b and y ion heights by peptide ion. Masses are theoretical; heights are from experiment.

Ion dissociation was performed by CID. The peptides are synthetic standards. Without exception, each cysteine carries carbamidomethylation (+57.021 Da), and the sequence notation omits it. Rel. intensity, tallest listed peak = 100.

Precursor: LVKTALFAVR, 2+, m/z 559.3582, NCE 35
[
175.119:8 y1,
213.160:4 b2,
257.173:1 b5++,
274.187:2 y2,
303.192:1 y5++,
341.255:9 b3,
345.224:6 y3,
387.250:1 b7++,
389.235:2 y7++,
422.768:1 b8++,
442.302:15 b4,
453.282:100 y8++,
472.302:2 b9++,
492.293:18 y4,
502.816:17 y9++,
513.340:8 b5,
605.377:22 y5,
626.424:7 b6,
676.414:42 y6,
773.492:4 b7,
777.462:94 y7,
844.529:2 b8,
905.557:29 y8,
943.598:7 b9,
1004.625:1 y9
]

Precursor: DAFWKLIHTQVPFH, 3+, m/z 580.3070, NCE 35
[
156.077:1 y1,
187.071:6 b2,
250.137:1 y4++,
303.145:4 y2,
314.166:1 y5++,
334.140:27 b3,
364.690:7 y6++,
381.203:1 b6++,
400.198:35 y3,
433.219:19 y7++,
489.761:7 y8++,
499.266:21 y4,
506.274:39 b8++,
520.219:17 b4,
546.303:23 y9++,
556.798:20 b9++,
610.351:68 y10++,
620.827:10 b10++,
627.325:10 y5,
648.314:4 b5,
670.362:33 b11++,
703.391:100 y11++,
718.888:10 b12++,
728.373:39 y6,
761.398:12 b6,
776.925:48 y12++,
792.422:73 b13++,
812.443:1 y13++,
865.432:9 y7,
874.482:18 b7,
978.516:2 y8,
1011.541:8 b8,
1091.600:3 y9,
1112.589:1 b9,
1219.695:1 y10,
1240.647:1 b10,
1339.716:2 b11
]

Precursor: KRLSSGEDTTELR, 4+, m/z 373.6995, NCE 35
[
133.434:1 b3+++,
143.105:1 b2++,
144.605:1 y2++,
175.119:22 y1,
191.455:1 b5+++,
209.126:6 y3++,
210.462:1 b6+++,
243.163:2 b4++,
259.650:32 y4++,
285.203:2 b2,
286.679:2 b5++,
288.203:38 y2,
310.174:18 y5++,
315.190:2 b6++,
325.502:25 b9+++,
359.184:64 b10+++,
367.688:46 y6++,
379.711:5 b7++,
398.287:1 b3,
402.198:17 b11+++,
417.246:100 y3,
432.209:3 y7++,
437.225:34 b8++,
460.720:2 y8++,
485.319:2 b4,
487.749:53 b9++,
504.236:3 y9++,
518.293:36 y4,
538.273:25 b10++,
572.352:2 b5,
602.794:3 b11++,
604.294:1 y11++,
619.341:1 y5,
629.373:1 b6,
659.336:1 b12++,
682.344:1 y12++,
734.368:1 y6,
758.416:1 b7,
873.442:1 b8
]

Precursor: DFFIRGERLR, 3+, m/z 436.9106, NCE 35
[
175.119:35 y1,
222.656:30 y3++,
263.103:18 b2,
287.177:2 y4++,
288.203:11 y2,
315.688:22 y5++,
340.182:1 b5++,
368.692:2 b6++,
410.171:11 b3,
433.214:1 b7++,
444.304:4 y3,
450.280:38 y7++,
523.815:100 y8++,
567.806:14 b9++,
573.347:2 y4,
597.349:3 y9++,
630.368:4 y5,
679.356:3 b5,
736.378:1 b6,
786.469:1 y6,
865.420:6 b7,
899.553:1 y7,
1021.521:1 b8,
1134.605:1 b9
]

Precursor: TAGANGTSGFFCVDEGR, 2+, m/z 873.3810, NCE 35
[
301.151:3 b4,
361.183:22 y3,
415.194:5 b5,
472.215:2 b6,
476.210:41 y4,
515.227:1 y8++,
543.737:1 y9++,
573.263:3 b7,
575.278:23 y5,
587.253:1 y10++,
637.777:3 y11++,
660.295:3 b8,
666.288:2 y12++,
717.316:3 b9,
723.309:10 y13++,
735.309:70 y6,
758.828:7 y14++,
822.857:6 y16++,
864.385:32 b10,
882.377:83 y7,
1011.453:9 b11,
1029.446:33 y8,
1086.467:83 y9,
1171.484:4 b12,
1173.499:100 y10,
1270.552:11 b13,
1274.547:26 y11,
1331.568:45 y12,
1385.579:12 b14,
1445.611:25 y13,
1514.622:6 b15,
1516.649:1 y14,
1571.643:2 b16,
1573.670:3 y15,
1644.707:1 y16
]

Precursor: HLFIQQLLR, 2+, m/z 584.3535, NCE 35
[
175.119:1 y1,
251.150:34 b2,
265.176:1 y4++,
288.203:2 y2,
320.184:1 b5++,
329.206:1 y5++,
384.214:1 b6++,
385.748:1 y6++,
398.219:7 b3,
401.287:2 y3,
497.298:1 b8++,
511.303:6 b4,
515.824:2 y8++,
529.346:4 y4,
639.361:2 b5,
657.404:13 y5,
767.420:1 b6,
770.488:24 y6,
880.504:3 b7,
917.557:100 y7,
993.588:4 b8,
1030.641:16 y8
]

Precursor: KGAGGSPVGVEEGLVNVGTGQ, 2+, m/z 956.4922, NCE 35
[
305.146:2 y3,
314.182:1 b4,
362.167:15 y4,
371.204:2 b5,
458.236:11 b6,
461.235:15 y5,
470.248:1 b11++,
555.289:1 b7,
563.280:1 b13++,
575.278:38 y6,
619.822:2 b14++,
654.357:23 b8,
669.357:2 b15++,
674.347:13 y7,
711.378:5 b9,
726.378:6 b16++,
775.912:21 b17++,
787.431:3 y8,
804.423:6 b18++,
810.447:49 b10,
844.452:11 y9,
854.947:16 b19++,
883.458:10 b20++,
939.489:26 b11,
973.495:6 y10,
1068.532:21 b12,
1102.537:27 y11,
1125.553:6 b13,
1201.606:2 y12,
1238.638:35 b14,
1258.627:17 y13,
1337.706:100 b15,
1357.696:1 y14,
1451.749:27 b16,
1454.749:14 y15,
1541.781:2 y16,
1550.817:72 b17,
1598.802:1 y17,
1607.839:7 b18,
1655.823:2 y18,
1708.886:2 b19,
1726.861:1 y19,
1765.908:1 b20,
1783.882:1 y20
]

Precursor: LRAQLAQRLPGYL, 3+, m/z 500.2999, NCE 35
[
171.118:1 b3++,
235.148:1 b4++,
270.192:1 b2,
291.690:1 b5++,
295.165:1 y2,
327.208:8 b6++,
341.230:1 b3,
352.187:1 y3,
359.716:1 y6++,
391.238:1 b7++,
423.745:1 y7++,
449.239:12 y4,
459.264:1 y8++,
469.288:3 b4,
515.806:1 y9++,
525.830:38 b9++,
562.324:1 y5,
574.357:1 b10++,
579.835:1 y10++,
582.372:1 b5,
602.867:17 b11++,
615.354:1 y11++,
653.409:1 b6,
684.399:100 b12++,
693.404:1 y12++,
718.425:2 y6,
781.468:1 b7,
846.483:5 y7,
917.520:1 y8
]

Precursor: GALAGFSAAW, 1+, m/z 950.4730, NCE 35
[
276.134:1 y2,
313.187:1 b4,
347.171:1 y3,
370.208:1 b5,
434.203:7 y4,
517.277:11 b6,
581.272:39 y5,
604.309:9 b7,
638.293:8 y6,
675.346:39 b8,
709.330:9 y7,
746.383:100 b9,
822.414:8 y8,
893.452:1 y9
]

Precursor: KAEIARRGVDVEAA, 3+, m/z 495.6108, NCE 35
[
161.092:12 y2,
165.095:1 b3++,
200.139:1 b2,
221.637:1 b4++,
257.155:1 b5++,
290.135:1 y3,
329.182:1 b3,
335.206:1 b6++,
389.203:9 y4,
413.256:2 b7++,
441.767:1 b8++,
442.266:37 b4,
486.765:2 y9++,
491.301:1 b9++,
504.230:1 y5,
513.303:1 b5,
522.283:1 y10++,
548.815:66 b10++,
578.825:7 y11++,
598.349:20 b11++,
603.298:1 y6,
643.347:35 y12++,
660.320:1 y7,
662.870:96 b12++,
678.865:100 y13++,
698.389:95 b13++,
816.421:1 y8,
825.505:1 b7,
882.527:1 b8,
972.522:1 y9,
1096.622:1 b10
]